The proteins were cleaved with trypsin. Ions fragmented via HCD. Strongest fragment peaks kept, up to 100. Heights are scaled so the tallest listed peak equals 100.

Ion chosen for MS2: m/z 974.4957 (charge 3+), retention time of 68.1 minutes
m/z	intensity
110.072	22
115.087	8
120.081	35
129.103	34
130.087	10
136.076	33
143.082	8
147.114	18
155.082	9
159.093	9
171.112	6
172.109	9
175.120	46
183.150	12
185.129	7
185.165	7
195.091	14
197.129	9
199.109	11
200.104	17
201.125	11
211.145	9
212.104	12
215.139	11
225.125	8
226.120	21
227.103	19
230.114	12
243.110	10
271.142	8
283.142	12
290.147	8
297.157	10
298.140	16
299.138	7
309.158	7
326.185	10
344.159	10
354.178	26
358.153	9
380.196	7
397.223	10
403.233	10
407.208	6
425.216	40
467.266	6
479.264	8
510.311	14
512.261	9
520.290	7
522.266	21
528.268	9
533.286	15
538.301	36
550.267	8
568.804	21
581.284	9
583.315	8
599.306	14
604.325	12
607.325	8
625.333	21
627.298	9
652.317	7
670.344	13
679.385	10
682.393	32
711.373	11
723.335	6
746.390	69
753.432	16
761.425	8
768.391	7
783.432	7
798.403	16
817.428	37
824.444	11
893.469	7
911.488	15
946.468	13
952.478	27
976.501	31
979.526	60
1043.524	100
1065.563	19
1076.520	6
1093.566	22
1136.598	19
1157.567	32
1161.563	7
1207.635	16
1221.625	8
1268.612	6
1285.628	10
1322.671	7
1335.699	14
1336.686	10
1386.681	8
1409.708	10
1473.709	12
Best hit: AGPGAAISPSE(me)LAAQLSTQNPEAPVM(ox)LDR - probable, 85%
Monoisotopic mass: 2920.4600 Da | Precursor mass error: +1.8 ppm | Bond coverage: 23 of 28 | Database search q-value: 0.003
Peak identities:
115.09,int. AA-CO
143.08,int. AA
155.08,int. GP
172.11,int. AQ-CO
175.12,y1
185.13,int. AI
197.13,int. PV
199.11,int. PE-CO
200.10,int. AQ
201.13,int. IS
212.10,int. NP
226.12,b3
227.10,int. PE
230.11,int. TQ
243.11,int. QN
271.14,int. AAQ
283.14,b4
290.15,y2
297.16,int. PGAA
298.14,int. PEA
326.19,a5
344.16,int. TQN
354.18,b5
397.22,a6
403.23,y3
407.21,b6-H2O
425.22,b6
520.29,b7-H2O
522.27,y9++
538.30,b7
550.27,y4
583.32,int. PSE(me)LAA
607.33,b8-H2O
625.33,b8
682.39,y6-CH4SO
746.39,y6
753.43,y7-CH4SO
817.43,y7
946.47,y8
952.48,b11
976.50,y18-H2O++
979.53,y9-CH4SO
1043.52,y9
1065.56,b12
1093.57,y10-CH4SO
1136.60,b13
1157.57,y10
1207.64,b14
1221.63,y11-CH4SO
1268.61,y11-NH3
1285.63,y11
1322.67,y12-CH4SO
1335.70,b15
1386.68,y12
1409.71,y13-CH4SO
1473.71,y13